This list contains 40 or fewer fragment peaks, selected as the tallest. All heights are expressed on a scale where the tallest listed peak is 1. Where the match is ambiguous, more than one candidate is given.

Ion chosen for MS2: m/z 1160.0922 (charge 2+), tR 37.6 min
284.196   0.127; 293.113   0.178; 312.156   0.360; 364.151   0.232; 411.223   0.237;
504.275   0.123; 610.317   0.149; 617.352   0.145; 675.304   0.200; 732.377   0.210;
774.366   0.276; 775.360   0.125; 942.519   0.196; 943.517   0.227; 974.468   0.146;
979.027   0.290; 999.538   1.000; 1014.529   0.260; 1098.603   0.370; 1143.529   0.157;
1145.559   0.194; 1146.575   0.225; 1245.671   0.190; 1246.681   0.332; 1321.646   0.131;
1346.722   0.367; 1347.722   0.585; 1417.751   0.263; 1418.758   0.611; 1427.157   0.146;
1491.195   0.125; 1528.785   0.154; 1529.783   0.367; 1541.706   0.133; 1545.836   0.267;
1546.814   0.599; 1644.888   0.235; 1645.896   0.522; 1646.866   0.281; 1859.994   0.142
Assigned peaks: 504.275: y4; 617.352: y5; 732.377: y6; 942.519: y8; 999.538: y9; 1098.603: y10; 1245.671: y11; 1346.722: y12; 1417.751: y13; 1545.836: y14; 1644.888: y15; 293.113: b2; 364.151: b3; 675.304: b6; 774.366: b7; 1528.785: y14-NH3; 312.156: internal PDV; 411.223: internal PDVV; 610.317: internal PDVVQA; 943.517: y8 isotope; 1347.722: y12 isotope
Sequence: YEAPDVVQATFVGPIDLDEIK
Reliability: 0.99
Modifications: none; Monoisotopic mass: 2318.1682 Da; Matched intensity: 55%; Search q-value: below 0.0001; Order taken from the database: Y1-E2, P4-V6, P14-I15, D18-K21

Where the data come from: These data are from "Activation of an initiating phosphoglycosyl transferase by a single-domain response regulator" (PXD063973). Organism: Myxococcus xanthus DK 1622. The peptides come from proteins digested with trypsin. These are HCD spectra acquired on Orbitrap Exploris 480.